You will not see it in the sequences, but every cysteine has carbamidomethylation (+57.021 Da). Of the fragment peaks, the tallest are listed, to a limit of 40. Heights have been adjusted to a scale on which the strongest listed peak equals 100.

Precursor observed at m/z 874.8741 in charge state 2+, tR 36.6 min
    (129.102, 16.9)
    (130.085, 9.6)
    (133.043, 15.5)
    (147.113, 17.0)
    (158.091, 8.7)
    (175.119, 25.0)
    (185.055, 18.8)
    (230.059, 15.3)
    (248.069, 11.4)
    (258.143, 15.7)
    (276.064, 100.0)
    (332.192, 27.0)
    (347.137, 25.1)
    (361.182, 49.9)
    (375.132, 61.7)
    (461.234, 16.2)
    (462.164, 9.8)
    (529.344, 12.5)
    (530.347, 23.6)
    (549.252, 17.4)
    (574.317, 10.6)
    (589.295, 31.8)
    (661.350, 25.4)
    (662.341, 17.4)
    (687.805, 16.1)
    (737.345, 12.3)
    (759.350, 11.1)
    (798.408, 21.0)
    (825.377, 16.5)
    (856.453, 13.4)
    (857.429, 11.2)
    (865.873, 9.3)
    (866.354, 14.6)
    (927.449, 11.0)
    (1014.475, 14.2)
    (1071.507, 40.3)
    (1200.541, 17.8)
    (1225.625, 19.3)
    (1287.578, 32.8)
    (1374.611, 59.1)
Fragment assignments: 129.10 = y1-H2O; 130.09 = y1-NH3; 133.04 = a1; 147.11 = y1; 248.07 = a2; 258.14 = y2-NH3; 276.06 = b2; 332.19 = y3; 347.14 = a3; 375.13 = b3; 461.23 = y4; 462.16 = b4; 574.32 = y5; 661.35 = y6; 687.81 = y13²⁺; 737.35 = y14²⁺; 798.41 = y7; 865.87 = precursor-H2O²⁺; 866.35 = precursor-NH3²⁺; 927.45 = y8; 1014.48 = y9; 1071.51 = y10; 1200.54 = y11; 1287.58 = y12; 1374.61 = y13
Shortlist:
* CN(deam)VSSEGSEHSLEGQK (99%)
Mods: deamidation on N2
Molecular formula: C68H109N21O31S
Monoisotopic mass: 1747.7319 Da
Precursor error: +1.0 ppm
Bonds covered: 13 of 15
Taxon: Mus musculus

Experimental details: Taxonomy: Mus musculus. Proteolysis was carried out with trypsin. Spectra were recorded on Q Exactive Plus using HCD fragmentation.